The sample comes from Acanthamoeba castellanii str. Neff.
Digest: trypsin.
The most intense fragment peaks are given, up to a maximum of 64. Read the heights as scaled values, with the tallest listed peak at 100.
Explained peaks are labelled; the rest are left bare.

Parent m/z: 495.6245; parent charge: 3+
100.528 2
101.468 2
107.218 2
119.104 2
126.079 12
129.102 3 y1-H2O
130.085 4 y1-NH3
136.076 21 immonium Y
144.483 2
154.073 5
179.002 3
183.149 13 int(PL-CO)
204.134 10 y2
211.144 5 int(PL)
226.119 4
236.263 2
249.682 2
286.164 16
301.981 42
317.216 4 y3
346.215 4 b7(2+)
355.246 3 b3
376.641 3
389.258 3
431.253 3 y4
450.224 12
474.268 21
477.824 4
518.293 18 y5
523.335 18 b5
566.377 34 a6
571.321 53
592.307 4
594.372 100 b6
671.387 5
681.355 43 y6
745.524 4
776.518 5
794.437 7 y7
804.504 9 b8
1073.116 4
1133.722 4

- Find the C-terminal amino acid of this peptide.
  Lysine (K)

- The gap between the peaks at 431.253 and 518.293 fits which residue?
  With a residue mass of 87.032, serine (S) matches the gap of 87.040.

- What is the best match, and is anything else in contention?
  VVRPAAPLYSNLGK (99%)